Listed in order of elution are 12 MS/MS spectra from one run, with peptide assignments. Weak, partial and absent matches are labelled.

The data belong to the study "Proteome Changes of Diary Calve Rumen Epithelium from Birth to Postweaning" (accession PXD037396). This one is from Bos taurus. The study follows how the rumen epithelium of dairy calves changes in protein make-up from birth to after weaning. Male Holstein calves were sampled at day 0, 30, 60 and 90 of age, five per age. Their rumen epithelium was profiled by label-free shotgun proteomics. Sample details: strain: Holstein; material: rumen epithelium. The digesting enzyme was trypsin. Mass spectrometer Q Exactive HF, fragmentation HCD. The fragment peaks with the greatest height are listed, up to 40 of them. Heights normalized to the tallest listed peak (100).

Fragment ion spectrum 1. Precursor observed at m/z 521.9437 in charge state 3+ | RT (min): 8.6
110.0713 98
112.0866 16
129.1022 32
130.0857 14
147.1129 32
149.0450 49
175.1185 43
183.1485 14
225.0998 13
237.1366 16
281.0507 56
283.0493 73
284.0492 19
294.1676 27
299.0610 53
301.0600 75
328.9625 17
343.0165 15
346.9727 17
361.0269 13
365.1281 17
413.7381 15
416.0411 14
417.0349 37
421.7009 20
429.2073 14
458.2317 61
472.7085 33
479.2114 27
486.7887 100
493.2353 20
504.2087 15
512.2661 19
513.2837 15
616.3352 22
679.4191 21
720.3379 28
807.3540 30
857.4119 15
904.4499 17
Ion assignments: 110.0713 (Imm-H), 112.0866 (Imm-R-17), 175.1185 (y1), 413.7381 (b8-18(2+)), 429.2073 (y8(2+)), 720.3379 (y7), 857.4119 (y8)
Assignment: KHGATLVHC[+57.0215]AAGVSR
Conf.: uncertain
Precursor neutral mass: 1562.809 Da

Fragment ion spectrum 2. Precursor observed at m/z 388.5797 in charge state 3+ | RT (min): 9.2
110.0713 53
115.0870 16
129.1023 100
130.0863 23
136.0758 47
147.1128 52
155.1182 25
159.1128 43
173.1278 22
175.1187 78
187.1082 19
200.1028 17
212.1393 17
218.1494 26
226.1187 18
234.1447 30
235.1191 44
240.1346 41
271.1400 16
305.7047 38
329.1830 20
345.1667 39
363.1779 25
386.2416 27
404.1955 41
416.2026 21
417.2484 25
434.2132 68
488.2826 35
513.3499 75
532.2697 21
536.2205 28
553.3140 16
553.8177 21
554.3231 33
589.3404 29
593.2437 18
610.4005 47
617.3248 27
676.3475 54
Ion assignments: 175.1187 (y1), 305.7047 (y5(2+)), 386.2416 (b4), 513.3499 (y4), 554.3231 (b6), 610.4005 (y5)
Assignment: KAVSPAPPIKR
Conf.: probable
Monoisotopic mass: 1162.7186 Da; Cleavages seen: 4 of 10; Precursor neutral mass: 1162.717 Da

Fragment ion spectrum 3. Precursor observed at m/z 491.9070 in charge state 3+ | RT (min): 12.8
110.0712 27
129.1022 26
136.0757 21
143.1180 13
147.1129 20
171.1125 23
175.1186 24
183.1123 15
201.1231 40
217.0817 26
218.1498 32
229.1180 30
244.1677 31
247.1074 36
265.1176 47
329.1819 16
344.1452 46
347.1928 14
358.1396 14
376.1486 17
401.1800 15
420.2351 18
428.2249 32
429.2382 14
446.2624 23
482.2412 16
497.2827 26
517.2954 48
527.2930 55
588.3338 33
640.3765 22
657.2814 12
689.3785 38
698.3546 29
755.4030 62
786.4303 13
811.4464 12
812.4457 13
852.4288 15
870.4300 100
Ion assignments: 129.1022 (y1-18), 147.1129 (y1), 217.0817 (a2), 244.1677 (y2), 786.4303 (y7)
Assignment: DEETNVDVAEKPK
Conf.: probable
Monoisotopic mass: 1472.6995 Da; Cleavages seen: 3 of 12; Precursor neutral mass: 1472.699 Da

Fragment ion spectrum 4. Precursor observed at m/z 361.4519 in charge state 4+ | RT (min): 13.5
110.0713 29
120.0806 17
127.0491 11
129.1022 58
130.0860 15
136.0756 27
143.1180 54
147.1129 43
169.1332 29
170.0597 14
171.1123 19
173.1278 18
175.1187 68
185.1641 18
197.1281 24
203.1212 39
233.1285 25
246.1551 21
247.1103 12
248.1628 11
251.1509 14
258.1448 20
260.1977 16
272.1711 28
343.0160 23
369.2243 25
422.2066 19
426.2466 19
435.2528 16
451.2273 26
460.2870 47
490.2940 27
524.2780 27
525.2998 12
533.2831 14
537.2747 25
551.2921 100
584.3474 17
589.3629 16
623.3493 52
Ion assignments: 110.0713 (Imm-H), 175.1187 (y1), 272.1711 (y2), 369.2243 (y3), 584.3474 (y5)
Assignment: GDSLHLHVSKPPR
Conf.: probable
Monoisotopic mass: 1441.7790 Da; Cleavages seen: 4 of 12; Precursor neutral mass: 1441.778 Da

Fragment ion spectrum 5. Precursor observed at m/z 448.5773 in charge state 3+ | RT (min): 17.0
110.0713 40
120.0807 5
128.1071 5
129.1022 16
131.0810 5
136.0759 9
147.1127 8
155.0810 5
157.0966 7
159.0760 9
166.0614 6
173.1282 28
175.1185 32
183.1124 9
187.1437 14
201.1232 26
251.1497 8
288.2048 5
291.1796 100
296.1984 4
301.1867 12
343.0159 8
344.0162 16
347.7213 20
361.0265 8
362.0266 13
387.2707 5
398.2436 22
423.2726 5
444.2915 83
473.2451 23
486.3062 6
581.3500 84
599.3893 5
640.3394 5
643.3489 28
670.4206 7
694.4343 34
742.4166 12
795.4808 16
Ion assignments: 129.1022 (y1-18), 131.0810 (a2), 147.1127 (y1), 159.0760 (b2), 301.1867 (y3), 486.3062 (y5), 599.3893 (y6), 670.4206 (y7)
Assignment: ASADESLALGKPGK
Conf.: probable
Monoisotopic mass: 1342.7092 Da; Cleavages seen: 6 of 13; Precursor neutral mass: 1342.710 Da
Likely co-fragmented peptide: VTIHGVIR/2 at m/z 447.78, with 175.1185 (y1), 201.1232 (b2), 288.2048 (y2), 387.2707 (y3), 444.2915 (y4), 581.3500 (y5), 694.4343 (y6), 795.4808 (y7)

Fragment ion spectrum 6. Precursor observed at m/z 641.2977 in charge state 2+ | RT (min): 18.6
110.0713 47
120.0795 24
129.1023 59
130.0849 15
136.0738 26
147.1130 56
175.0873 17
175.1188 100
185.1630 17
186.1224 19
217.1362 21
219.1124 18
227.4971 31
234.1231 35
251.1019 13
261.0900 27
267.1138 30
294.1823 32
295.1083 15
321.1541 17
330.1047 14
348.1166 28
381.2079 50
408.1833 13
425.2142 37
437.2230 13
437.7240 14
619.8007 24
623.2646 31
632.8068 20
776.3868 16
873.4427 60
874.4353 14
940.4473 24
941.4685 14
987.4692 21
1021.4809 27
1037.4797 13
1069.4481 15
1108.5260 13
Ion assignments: 136.0738 (Imm-Y), 175.1188 (y1), 267.1138 (a2), 295.1083 (b2), 437.2230 (y9(2+)), 437.7240 (y9(2+) iso1), 776.3868 (y8), 873.4427 (y9), 987.4692 (y10)
Assignment: YMNPGTEAVSGR
Conf.: probable
Monoisotopic mass: 1280.5819 Da; Cleavages seen: 4 of 11; Precursor neutral mass: 1280.581 Da

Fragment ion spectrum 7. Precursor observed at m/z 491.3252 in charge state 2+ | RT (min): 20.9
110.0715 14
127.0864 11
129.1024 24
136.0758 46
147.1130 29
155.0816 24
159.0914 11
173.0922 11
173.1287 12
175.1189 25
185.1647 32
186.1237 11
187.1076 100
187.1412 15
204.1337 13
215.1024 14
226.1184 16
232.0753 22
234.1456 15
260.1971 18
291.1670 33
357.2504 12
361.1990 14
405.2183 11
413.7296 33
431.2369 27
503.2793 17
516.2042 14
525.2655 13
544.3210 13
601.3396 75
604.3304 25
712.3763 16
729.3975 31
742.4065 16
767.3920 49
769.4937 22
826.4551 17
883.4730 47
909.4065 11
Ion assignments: 129.1024 (y1-18), 147.1130 (y1), 185.1647 (a2), 260.1971 (y2), 357.2504 (y3), 769.4937 (y7)
Assignment: VINLGKPLK
Conf.: probable
Monoisotopic mass: 980.6383 Da; Cleavages seen: 4 of 8; Precursor neutral mass: 980.636 Da

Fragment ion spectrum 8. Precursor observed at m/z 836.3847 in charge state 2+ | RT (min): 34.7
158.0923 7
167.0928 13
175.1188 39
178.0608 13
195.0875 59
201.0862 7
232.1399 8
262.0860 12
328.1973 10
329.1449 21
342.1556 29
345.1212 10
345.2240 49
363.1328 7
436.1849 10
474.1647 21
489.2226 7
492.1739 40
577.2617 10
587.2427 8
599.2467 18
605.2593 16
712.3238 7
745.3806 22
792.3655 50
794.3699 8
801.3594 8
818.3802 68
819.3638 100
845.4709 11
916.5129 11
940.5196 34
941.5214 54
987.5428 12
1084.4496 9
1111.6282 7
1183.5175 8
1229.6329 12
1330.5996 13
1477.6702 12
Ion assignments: 167.0928 (a2), 195.0875 (b2), 342.1556 (b3), 436.1849 (y3), 489.2226 (b4), 599.2467 (y4), 712.3238 (y5), 1084.4496 (y8), 1183.5175 (y9), 1330.5996 (y10), 1477.6702 (y11)
Assignment: GHFFVEDQIYC[+57.0215]EK
Conf.: probable
Monoisotopic mass: 1670.7399 Da; Cleavages seen: 7 of 12; Precursor neutral mass: 1670.755 Da

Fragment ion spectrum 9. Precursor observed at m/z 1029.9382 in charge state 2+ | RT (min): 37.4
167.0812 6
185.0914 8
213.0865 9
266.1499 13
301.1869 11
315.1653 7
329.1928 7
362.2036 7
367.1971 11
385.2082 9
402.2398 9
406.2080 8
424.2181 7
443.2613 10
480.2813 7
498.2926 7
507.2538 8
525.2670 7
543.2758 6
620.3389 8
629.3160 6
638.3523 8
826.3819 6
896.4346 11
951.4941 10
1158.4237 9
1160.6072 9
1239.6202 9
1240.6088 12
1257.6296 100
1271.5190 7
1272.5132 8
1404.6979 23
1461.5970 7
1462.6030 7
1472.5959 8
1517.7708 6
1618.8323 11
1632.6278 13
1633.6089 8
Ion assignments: 315.1653 (b4), 329.1928 (y3), 1158.4237 (y10), 1271.5190 (y11), 1272.5132 (y11 iso1)
Assignment: GTVGIC[+57.0215]AELC[+57.0215]SGDYSC[+57.0215]PGR
Conf.: uncertain
Precursor neutral mass: 2057.862 Da

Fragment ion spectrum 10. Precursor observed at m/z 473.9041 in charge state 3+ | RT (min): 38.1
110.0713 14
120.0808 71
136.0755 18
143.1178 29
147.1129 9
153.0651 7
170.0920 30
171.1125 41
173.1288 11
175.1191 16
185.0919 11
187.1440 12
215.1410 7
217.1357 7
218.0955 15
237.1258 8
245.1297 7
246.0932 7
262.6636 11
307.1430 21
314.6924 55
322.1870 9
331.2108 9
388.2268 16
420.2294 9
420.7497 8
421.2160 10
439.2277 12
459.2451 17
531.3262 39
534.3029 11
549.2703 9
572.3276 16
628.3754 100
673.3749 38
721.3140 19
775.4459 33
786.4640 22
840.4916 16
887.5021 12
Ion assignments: 110.0713 (Imm-H), 120.0808 (Imm-F), 175.1191 (y1), 218.0955 (a2), 246.0932 (b2), 322.1870 (y2), 459.2451 (y3), 572.3276 (y4), 673.3749 (y5), 786.4640 (y6), 887.5021 (y7)
Assignment: NMADTTLTLHFR
Conf.: secure
Monoisotopic mass: 1418.6976 Da; Cleavages seen: 8 of 11; Precursor neutral mass: 1418.690 Da

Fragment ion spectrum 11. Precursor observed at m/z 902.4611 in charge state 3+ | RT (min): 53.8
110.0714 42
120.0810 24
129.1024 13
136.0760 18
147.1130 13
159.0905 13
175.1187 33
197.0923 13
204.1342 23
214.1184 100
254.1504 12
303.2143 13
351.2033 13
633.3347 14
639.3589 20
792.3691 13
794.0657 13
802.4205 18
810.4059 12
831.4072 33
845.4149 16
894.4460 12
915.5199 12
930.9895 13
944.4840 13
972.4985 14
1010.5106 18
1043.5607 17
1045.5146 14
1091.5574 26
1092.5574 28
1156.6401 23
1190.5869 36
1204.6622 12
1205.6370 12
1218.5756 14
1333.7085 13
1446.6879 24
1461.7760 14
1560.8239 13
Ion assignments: 110.0714 (Imm-H), 120.0810 (Imm-F), 136.0760 (Imm-Y), 175.1187 (y1), 197.0923 (b2-17), 214.1184 (b2), 831.4072 (y6), 944.4840 (y7), 1091.5574 (y8), 1092.5574 (y8 iso1)
Assignment: VNLPYMQHYVQQIFIHENYIR
Conf.: probable
Monoisotopic mass: 2704.3584 Da; Cleavages seen: 5 of 20; Precursor neutral mass: 2704.361 Da

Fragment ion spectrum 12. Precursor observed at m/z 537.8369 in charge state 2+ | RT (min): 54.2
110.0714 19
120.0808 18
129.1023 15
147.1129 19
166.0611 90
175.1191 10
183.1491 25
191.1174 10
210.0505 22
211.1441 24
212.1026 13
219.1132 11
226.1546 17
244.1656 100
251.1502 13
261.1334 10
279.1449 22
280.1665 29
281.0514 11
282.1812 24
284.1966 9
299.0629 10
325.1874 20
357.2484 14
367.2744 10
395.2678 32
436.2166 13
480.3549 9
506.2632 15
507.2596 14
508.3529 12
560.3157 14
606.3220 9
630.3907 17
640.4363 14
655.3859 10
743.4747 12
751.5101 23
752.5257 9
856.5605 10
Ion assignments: 120.0808 (Imm-F), 175.1191 (y1), 191.1174 (a2), 219.1132 (b2), 630.3907 (y6), 743.4747 (y7), 856.5605 (y8)
Assignment: AFLLSLAALR
Conf.: probable
Monoisotopic mass: 1073.6597 Da; Cleavages seen: 4 of 9; Precursor neutral mass: 1073.659 Da